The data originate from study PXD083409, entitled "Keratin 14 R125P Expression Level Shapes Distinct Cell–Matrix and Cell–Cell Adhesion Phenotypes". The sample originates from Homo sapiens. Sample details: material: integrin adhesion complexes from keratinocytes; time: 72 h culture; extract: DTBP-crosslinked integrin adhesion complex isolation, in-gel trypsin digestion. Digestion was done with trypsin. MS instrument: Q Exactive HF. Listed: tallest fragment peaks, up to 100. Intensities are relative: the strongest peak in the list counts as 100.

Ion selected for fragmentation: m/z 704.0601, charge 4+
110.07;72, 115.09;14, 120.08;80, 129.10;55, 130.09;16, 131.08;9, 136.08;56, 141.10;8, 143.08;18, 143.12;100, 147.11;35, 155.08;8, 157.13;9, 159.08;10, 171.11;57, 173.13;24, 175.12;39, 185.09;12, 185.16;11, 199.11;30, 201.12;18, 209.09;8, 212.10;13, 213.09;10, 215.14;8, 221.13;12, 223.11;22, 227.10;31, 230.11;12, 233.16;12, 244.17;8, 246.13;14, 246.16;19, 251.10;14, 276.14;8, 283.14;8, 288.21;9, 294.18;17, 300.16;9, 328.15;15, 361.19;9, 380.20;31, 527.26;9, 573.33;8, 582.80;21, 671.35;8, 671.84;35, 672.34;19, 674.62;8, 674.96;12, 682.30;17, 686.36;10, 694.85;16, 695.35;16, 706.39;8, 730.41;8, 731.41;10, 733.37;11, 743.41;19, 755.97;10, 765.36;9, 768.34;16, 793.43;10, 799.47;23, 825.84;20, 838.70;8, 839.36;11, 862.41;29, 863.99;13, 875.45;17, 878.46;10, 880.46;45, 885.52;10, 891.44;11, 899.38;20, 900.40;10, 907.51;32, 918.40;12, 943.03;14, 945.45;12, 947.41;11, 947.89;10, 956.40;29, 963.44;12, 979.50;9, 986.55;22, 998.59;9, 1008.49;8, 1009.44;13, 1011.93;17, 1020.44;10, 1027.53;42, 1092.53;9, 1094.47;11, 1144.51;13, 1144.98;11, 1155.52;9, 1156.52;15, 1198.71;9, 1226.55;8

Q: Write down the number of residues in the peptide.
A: Peptide length = 24 residues.

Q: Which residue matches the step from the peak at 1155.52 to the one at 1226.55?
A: The peaks are 71.03 apart, matching alanine (A) with residue mass 71.04.

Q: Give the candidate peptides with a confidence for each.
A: GLEPETFQNFDGDHAC[Carbamidomethyl]SVRDDEFK (0.99)

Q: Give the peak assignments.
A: [(110.07, "imm H"), (120.08, "imm F"), (129.10, "y1-H2O"), (130.09, "y1-NH3"), (143.12, "a2"), (147.11, "y1"), (171.11, "b2"), (294.18, "y2"), (300.16, "b3"), (328.15, "int. PET"), (682.30, "y11^2"), (768.34, "y13^2"), (825.84, "y14^2"), (838.70, "y21^3"), (891.44, "y7-NH3"), (899.38, "y15^2"), (947.41, "y16-H2O^2"), (947.89, "y16-NH3^2"), (956.40, "y16^2"), (1011.93, "y17-NH3^2"), (1020.44, "y17^2"), (1144.51, "y19^2"), (1155.52, "y9"), (1226.55, "y10")]

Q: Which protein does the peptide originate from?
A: Isoform 3 of Dystonin (DST, Q03001-3), residues 2065 to 2088.

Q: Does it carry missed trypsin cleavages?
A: Yes; the enzyme missed 1, after R19.

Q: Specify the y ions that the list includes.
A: y1, y2, y9, y10, y11, y13, y14, y15, y16, y17, y19 and y21.